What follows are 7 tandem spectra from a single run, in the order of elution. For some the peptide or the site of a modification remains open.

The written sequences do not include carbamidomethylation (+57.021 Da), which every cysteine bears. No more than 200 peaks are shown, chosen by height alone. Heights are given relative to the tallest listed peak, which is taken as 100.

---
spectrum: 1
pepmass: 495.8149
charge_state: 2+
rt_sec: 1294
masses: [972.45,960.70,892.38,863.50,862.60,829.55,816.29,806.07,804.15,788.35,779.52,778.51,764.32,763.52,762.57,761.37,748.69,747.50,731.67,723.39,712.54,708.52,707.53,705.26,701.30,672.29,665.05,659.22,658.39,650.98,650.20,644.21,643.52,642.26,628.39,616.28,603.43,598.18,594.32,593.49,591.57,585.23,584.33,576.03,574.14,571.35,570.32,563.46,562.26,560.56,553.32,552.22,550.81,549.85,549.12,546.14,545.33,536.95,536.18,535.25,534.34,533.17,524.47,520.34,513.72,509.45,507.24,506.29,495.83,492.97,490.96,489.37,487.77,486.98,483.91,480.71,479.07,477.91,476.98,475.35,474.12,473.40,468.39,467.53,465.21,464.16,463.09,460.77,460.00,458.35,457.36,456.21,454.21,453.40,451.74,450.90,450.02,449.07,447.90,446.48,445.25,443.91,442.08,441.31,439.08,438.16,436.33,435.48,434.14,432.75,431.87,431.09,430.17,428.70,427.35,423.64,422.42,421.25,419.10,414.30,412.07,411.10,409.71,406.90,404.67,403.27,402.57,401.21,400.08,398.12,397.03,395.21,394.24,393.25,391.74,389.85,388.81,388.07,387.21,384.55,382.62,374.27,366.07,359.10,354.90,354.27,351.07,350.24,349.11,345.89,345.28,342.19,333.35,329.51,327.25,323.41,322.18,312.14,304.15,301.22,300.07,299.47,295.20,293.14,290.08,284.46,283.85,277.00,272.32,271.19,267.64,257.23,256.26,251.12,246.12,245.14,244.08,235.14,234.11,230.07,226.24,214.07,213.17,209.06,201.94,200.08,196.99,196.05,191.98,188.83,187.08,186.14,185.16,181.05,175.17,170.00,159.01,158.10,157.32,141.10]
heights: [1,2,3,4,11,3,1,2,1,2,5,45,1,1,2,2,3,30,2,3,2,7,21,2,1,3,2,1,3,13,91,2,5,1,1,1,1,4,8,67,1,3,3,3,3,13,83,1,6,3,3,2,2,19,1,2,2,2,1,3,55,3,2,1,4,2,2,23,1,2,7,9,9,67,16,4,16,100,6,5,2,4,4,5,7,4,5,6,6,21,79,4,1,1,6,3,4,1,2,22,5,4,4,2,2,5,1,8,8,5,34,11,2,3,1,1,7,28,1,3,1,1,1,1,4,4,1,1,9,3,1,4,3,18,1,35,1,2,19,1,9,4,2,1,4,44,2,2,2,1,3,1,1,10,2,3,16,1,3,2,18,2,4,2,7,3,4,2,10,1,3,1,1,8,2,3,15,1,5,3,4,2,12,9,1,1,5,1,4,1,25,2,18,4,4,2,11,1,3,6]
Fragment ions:
y2 244.08
y4 457.36
y5 570.32
y6 707.53
y6^2 354.27
y7 778.51
y7^2 389.85
y8^2 446.48
b2 213.17
b4 421.25
b5 534.34
b7 747.50
b4-H2O 403.27
a2 185.16
a4 393.25
parent-H2O^2 486.98
b4 M+1 422.42
y4 M+1 458.35
b5 M+1 535.25
y5 M+1 571.35
y6 M+1 708.52
b7 M+1 748.69
y7 M+1 779.52
Peptide call: VLAHLGRPK
How sure: 0.99
Modified residues: none

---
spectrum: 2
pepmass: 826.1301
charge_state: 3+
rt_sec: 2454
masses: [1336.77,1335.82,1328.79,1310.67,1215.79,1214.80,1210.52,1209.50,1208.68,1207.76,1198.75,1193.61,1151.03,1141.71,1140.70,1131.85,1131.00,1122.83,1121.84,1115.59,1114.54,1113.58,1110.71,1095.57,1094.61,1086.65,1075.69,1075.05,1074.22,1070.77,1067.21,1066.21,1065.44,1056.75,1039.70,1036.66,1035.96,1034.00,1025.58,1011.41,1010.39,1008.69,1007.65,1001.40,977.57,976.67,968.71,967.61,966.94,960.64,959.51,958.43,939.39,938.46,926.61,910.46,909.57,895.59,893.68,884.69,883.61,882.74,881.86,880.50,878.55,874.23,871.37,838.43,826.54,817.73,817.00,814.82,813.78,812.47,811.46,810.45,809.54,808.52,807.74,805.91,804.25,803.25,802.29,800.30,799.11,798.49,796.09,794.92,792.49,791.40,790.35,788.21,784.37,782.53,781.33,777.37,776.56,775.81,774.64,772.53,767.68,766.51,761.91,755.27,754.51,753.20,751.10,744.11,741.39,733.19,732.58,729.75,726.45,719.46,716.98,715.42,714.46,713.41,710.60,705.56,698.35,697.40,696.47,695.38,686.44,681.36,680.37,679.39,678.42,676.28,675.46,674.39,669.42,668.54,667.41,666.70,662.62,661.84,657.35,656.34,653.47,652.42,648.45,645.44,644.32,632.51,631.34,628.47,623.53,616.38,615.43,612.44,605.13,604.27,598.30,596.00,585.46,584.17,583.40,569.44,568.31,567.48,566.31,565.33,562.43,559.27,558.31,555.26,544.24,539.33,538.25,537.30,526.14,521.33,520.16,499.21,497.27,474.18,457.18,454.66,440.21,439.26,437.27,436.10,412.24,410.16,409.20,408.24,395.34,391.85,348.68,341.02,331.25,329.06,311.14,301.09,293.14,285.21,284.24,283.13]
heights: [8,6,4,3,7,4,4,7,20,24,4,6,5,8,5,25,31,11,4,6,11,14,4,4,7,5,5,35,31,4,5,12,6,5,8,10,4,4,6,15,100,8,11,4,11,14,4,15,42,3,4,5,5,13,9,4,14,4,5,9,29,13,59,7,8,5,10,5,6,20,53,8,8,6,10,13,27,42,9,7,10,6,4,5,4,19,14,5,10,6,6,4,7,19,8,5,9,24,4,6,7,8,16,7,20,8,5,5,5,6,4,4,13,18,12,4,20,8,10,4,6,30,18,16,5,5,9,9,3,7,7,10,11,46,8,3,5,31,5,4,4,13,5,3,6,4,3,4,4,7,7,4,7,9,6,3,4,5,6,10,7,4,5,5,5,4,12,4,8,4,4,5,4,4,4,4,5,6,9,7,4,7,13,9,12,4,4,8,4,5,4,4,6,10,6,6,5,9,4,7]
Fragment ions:
y3 331.25
y5 558.31
y6 695.38
y7 782.53
y8 883.61
y10 1039.70
y11 1110.71
y12 1207.76
y13 1335.82
y13^2 668.54
y15^2 775.81
y17^2 881.86
y18^2 938.46
y19^2 966.94
y20^2 1010.39
y21^2 1074.22
y22^2 1131.00
y22^3 754.51
b7 714.46
b9 926.61
b10 1025.58
b11 1140.70
b22^2 1122.83
b7-H2O 696.47
b7-NH3 697.40
b9-NH3 909.57
b10-H2O 1007.65
y5 M+1 559.27
b7-NH3 M+1 698.35
b7 M+1 715.42
y8 M+1 884.69
b9-NH3 M+1 910.46
y12 M+1 1208.68
Peptide call: NTLQSGILVVDKPAGVTSHQVVGR picked at isotope +1
How sure: 0.99
Modified residues: none

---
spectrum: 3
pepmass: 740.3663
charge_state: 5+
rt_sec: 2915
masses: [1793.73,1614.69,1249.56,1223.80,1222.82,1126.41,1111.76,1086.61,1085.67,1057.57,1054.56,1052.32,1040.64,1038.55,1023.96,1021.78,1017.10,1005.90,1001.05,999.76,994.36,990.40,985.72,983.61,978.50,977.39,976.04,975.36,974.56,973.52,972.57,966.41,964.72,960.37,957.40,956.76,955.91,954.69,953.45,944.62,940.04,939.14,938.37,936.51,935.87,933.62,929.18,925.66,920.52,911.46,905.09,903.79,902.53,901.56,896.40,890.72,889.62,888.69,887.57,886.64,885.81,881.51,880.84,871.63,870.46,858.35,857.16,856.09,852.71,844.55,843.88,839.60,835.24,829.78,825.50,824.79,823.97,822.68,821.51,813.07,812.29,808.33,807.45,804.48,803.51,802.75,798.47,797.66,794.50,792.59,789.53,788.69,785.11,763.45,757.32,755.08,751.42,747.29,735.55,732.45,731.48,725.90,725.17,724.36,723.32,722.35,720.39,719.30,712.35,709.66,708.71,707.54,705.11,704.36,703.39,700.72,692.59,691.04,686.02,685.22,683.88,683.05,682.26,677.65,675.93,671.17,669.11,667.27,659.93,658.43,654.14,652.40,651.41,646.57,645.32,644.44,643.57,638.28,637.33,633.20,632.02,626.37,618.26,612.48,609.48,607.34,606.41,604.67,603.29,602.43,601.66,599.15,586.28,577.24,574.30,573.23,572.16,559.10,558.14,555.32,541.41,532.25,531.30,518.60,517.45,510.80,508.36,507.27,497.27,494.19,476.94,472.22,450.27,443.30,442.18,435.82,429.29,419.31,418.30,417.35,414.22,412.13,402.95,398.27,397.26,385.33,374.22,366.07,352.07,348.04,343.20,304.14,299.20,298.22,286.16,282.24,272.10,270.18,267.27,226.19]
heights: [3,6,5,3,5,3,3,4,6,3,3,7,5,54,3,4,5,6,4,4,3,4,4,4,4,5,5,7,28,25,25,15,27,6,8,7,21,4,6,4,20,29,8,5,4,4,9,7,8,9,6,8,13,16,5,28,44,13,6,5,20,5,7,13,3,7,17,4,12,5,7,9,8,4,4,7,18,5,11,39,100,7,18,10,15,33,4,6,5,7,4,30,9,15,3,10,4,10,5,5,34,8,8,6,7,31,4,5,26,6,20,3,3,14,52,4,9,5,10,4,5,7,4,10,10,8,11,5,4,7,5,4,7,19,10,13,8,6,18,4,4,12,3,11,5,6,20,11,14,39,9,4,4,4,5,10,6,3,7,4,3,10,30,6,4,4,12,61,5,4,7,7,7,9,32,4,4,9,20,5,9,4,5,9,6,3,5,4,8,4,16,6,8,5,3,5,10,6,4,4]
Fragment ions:
y3 418.30
y4 531.30
y5 602.43
y6 703.39
y7 802.75
y8 901.56
y9 972.57
y11 1222.82
y12^2 677.65
y15^2 812.29
y16^2 885.81
b7 731.48
b13^2 712.35
b18^2 964.72
b19^3 692.59
b24^3 871.63
y4 M+1 532.25
y5 M+1 603.29
y6 M+1 704.36
b7 M+1 732.45
y11 M+1 1223.80
Peptide call: APVHPNDHVN(deam)RGQSSNDTFPTAMHIAVVTAINER picked at isotope +1
How sure: 0.30
Next best: APVHPNDHVN(deam)RGQSSN(deam)DTFPTAMHIAVVTAINER - 0.15; APVHPNDHVNRGQ(deam)SSN(deam)DTFPTAMHIAVVTAINER - 0.10; APVHPN(deam)DHVNRGQSSN(deam)DTFPTAMHIAVVTAINER - 0.10

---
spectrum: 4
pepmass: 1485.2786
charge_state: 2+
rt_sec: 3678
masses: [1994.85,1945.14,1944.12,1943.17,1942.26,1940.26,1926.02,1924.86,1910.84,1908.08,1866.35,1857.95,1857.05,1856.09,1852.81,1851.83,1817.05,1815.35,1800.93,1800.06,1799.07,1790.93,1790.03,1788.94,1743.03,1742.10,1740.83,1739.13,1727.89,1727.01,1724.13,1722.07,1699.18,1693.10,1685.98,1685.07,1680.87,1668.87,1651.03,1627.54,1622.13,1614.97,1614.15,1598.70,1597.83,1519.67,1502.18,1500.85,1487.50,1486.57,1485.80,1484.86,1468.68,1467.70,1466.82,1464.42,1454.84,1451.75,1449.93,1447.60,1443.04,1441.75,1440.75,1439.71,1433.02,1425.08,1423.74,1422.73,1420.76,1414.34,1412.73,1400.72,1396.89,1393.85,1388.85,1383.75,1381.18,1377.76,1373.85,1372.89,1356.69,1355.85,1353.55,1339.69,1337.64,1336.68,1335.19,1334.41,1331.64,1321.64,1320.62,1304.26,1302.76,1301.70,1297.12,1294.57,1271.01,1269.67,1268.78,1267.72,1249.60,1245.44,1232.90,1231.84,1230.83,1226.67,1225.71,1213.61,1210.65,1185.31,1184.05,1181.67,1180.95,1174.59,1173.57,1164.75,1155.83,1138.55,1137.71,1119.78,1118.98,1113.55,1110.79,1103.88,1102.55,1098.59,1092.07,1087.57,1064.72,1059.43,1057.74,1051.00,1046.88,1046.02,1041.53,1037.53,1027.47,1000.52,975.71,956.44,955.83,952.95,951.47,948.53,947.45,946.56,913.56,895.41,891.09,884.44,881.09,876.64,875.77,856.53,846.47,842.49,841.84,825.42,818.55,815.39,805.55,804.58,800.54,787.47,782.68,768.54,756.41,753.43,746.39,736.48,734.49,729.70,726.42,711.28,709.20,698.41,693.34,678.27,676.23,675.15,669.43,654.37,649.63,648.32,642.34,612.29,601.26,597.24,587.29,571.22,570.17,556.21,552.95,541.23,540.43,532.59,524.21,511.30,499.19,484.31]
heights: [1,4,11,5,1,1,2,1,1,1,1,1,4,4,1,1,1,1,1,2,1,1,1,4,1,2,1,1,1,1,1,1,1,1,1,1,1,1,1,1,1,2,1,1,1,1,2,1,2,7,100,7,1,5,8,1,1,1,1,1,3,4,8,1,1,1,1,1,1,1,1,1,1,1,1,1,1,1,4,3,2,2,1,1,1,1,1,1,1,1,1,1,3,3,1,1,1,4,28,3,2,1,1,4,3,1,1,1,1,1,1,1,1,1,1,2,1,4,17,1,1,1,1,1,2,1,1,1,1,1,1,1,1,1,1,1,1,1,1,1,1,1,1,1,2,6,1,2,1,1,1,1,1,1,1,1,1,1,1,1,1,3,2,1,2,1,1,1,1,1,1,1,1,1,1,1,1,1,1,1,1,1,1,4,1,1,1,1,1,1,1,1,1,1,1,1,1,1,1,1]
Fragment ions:
y6 648.32
y7 804.58
y9 946.56
y12 1231.84
y13 1302.76
y14 1373.85
y16 1614.97
y19 1800.06
y20 1857.05
y21 1944.12
b7 642.34
b9 856.53
b10 913.56
y7-NH3 787.47
y21-H2O 1926.02
b6-H2O 511.30
b15-NH3 1267.72
y31-H2O^2 or a17 1440.75
y7 M+1 805.55
y9 M+1 947.45
y12 M+1 1232.90
y19 M+1 1800.93
y20 M+1 1857.95
y21 M+1 1945.14
Peptide call: AAAEEGIITGISGGGALQAAGQ(deam)VAARPEFAGK
How sure: 0.60
Next best: AAAEEGIITGISGGGALQ(deam)AAGQVAARPEFAGK - 0.35
Localization is not certain.

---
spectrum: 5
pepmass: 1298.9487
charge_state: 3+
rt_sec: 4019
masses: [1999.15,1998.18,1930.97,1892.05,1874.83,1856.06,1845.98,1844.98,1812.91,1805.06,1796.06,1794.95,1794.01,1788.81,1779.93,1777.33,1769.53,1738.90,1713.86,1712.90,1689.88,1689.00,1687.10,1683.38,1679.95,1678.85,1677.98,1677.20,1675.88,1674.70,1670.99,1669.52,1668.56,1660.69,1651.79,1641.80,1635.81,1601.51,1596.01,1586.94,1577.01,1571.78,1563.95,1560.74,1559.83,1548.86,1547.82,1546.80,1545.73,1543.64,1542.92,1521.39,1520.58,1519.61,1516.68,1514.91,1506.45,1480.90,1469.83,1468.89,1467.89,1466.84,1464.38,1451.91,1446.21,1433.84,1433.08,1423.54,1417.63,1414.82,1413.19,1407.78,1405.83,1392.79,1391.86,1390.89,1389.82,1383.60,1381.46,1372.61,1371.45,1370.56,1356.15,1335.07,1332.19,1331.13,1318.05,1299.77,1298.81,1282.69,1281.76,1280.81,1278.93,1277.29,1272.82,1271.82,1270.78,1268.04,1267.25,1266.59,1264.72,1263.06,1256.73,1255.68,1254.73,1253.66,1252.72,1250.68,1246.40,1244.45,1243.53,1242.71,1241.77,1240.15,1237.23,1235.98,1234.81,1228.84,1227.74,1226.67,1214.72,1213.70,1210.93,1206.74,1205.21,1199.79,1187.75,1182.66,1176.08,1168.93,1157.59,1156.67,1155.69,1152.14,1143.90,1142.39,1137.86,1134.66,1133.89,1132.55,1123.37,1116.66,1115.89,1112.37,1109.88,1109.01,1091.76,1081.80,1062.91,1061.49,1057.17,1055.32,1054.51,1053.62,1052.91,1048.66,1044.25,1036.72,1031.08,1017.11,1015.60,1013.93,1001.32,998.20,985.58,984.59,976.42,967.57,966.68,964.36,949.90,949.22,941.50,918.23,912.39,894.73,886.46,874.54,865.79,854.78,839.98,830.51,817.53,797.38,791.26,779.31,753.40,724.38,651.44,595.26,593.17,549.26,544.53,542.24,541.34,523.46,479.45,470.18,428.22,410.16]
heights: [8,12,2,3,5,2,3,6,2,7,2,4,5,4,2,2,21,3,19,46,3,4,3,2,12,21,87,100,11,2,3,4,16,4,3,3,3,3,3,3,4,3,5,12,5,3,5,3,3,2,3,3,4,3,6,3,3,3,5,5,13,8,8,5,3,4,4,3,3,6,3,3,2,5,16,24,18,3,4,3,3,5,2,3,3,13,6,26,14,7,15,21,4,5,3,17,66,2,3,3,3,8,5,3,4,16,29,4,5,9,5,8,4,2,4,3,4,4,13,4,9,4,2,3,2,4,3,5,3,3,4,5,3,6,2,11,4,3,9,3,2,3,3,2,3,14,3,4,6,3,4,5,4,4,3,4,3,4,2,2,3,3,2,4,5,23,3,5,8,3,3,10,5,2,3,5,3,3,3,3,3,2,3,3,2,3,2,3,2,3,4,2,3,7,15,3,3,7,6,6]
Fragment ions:
y25^2 1331.13
y31^2 1677.20
y32^2 1712.90
y32^3 1142.39
y33^2 1769.53
b6 541.34
b8 753.40
b13 1389.82
b6 M+1 542.24
Peptide call: AITALAPDTMFTRPGSGGVTCVDSTESTNTDM(ox)AEFVK picked at isotope +1
How sure: 0.60
Next best: AITALAPDTM(ox)FTRPGSGGVTCVDSTESTNTDMAEFVK picked at isotope +1 - 0.15; AITALAPDTMFTRP(ox)GSGGVTCVDSTESTNTDMAEFVK picked at isotope +1 - 0.10
Localization is not certain.

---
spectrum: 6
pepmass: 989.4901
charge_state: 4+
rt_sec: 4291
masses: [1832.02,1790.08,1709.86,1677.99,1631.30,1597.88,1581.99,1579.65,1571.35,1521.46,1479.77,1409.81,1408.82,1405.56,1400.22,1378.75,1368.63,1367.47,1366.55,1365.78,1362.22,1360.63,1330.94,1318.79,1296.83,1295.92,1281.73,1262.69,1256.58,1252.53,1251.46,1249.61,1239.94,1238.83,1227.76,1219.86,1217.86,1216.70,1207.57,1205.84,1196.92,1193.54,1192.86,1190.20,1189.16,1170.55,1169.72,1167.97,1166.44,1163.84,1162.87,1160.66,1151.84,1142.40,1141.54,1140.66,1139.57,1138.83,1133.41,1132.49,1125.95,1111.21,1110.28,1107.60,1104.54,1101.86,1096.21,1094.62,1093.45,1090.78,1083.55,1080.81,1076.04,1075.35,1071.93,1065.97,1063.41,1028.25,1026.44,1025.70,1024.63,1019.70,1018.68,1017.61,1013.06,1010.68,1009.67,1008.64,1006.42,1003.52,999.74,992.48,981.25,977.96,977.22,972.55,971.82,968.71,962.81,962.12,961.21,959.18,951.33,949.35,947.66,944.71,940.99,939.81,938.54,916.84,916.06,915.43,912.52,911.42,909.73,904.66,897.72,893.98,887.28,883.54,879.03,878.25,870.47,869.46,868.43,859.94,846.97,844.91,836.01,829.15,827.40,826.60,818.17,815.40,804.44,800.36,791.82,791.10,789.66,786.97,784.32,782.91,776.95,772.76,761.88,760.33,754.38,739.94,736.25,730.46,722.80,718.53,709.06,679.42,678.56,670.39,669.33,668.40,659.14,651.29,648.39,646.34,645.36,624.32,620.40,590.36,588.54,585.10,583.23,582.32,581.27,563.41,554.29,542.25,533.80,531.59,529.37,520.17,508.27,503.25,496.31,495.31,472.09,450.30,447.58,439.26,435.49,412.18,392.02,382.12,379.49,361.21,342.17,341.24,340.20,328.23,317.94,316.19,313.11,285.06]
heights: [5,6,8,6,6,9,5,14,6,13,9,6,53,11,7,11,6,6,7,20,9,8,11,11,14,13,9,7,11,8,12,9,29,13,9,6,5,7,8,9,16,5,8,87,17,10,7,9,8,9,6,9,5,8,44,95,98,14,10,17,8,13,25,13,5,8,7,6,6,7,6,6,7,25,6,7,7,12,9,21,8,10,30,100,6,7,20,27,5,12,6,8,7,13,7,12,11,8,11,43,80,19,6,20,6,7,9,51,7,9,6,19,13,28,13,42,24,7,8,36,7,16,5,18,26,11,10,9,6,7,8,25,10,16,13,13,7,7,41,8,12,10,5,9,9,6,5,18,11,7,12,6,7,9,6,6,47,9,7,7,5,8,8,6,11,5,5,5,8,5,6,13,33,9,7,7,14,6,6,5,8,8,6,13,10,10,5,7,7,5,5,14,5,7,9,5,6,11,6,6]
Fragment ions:
y7 915.43
y20^2 1189.16
y21^2 1238.83
b4 450.30
b5 581.27
b6 668.40
b8 911.42
b9 1024.63
b10 1139.57
b12 1365.78
b13^2 739.94
b14^2 789.66
b15^2 846.97
b16^2 904.66
b20^2 1110.28
y6-H2O 784.32
b3-H2O 361.21
b17^2 or y16^2 961.21
b18-H2O^2 or y17-H2O^2 1008.64
y17^2 or b18^2 1017.61
b8 M+1 912.52
Peptide call: HLQAMSDQLDPELVDDLLNAPQLTEHDLVDQERR picked at isotope +1
How sure: 0.40
Next best: HLQAMSDQLDPELVDDLLN(deam)APQLTEHDLVDQERR - 0.30; HLQAMSDQLDPELVDDLLNAPQ(deam)LTEHDLVDQERR - 0.05

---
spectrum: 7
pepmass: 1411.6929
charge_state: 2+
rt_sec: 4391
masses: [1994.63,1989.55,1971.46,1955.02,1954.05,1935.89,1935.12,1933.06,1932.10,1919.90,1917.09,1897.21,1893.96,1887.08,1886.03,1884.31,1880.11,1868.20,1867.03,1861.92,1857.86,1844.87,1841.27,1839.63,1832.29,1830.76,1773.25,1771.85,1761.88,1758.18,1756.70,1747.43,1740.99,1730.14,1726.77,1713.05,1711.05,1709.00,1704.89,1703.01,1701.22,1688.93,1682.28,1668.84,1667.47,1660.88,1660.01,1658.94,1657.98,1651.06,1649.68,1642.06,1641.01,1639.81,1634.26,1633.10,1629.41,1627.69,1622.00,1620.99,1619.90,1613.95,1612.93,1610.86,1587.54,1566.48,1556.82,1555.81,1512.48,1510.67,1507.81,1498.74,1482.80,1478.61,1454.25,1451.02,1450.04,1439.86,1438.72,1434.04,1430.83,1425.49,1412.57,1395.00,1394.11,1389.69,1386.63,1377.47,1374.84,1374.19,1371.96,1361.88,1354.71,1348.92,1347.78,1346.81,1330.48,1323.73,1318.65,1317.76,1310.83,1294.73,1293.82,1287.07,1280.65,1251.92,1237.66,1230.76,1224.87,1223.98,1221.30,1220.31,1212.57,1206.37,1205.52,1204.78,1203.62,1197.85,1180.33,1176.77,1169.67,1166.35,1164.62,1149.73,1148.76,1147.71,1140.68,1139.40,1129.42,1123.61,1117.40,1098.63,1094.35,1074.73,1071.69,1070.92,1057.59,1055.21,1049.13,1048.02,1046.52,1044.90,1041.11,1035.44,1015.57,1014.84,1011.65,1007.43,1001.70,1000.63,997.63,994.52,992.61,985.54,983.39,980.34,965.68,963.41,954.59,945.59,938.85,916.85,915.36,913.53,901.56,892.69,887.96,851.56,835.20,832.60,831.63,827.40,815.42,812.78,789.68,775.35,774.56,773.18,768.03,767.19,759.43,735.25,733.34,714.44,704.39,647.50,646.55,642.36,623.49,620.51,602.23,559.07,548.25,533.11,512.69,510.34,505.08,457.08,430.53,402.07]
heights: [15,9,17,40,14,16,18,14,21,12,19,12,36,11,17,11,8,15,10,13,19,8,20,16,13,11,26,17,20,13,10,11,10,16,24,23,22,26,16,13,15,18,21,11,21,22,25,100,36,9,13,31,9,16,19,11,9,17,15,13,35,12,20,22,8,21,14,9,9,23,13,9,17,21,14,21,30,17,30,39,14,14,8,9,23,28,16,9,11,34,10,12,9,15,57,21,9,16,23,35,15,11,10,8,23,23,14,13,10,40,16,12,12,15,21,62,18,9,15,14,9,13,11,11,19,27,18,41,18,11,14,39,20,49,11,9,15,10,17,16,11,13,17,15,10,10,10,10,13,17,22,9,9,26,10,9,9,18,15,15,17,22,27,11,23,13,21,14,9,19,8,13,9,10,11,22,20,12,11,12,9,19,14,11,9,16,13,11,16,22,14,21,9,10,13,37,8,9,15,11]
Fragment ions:
y4 548.25
y7 827.40
y11 1237.66
y14 1610.86
b6 533.11
b18-H2O 1861.92
a7 642.36
y10 or b11 1140.68
Peptide call: ISTSGSHVEELAEMLPVVDAAHRCGR picked at isotope +1
How sure: 0.40

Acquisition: The sample originates from Cutibacterium granulosum DSM 20700. Peptides were generated by digestion with trypsin. Which instrument and fragmentation? Orbitrap Fusion Lumos and CID. Fragment m/z values are accurate only to about 0.5.